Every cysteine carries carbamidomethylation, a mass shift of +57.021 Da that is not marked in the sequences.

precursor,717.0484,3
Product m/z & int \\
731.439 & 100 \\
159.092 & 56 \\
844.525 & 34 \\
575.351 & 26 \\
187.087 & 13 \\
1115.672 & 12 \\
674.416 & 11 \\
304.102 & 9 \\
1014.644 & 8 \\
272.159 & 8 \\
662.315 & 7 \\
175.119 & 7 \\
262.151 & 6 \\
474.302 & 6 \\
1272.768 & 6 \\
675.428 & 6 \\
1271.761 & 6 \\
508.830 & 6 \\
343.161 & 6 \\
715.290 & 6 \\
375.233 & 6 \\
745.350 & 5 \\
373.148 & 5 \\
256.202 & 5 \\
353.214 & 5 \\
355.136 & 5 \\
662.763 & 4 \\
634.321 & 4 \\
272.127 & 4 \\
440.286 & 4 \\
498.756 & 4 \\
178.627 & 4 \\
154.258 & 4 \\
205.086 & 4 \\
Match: EGWPSSAYGVTK(+42.01)IGVTVLSR 99%
Molecular formula: C97H153N25O30; Error: +0.9 ppm; Explained intensity: 76%; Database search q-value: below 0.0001; Organism: Homo sapiens; Observed mass: 2148.123 Da
Fragment annotation: 159.092 (imm. W) | 175.119 (y1) | 262.151 (y2) | 272.159 (internal TK(+42.01)) | 343.161 (internal PSSA) | 355.136 (b3-H2O) | 373.148 (b3) | 375.233 (y3) | 440.286 (internal K(+42.01)IGV) | 474.302 (y4) | 575.351 (y5) | 674.416 (y6) | 731.439 (y7) | 844.525 (y8) | 1115.672 (y10) | 1271.761 (y12) | 1272.768 (y12 isotope)

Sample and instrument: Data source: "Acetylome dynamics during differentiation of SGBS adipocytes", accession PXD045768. The origin of the sample is Homo sapiens. The peptides come from proteins digested with trypsin. The instrument in this experiment was Q Exactive HF.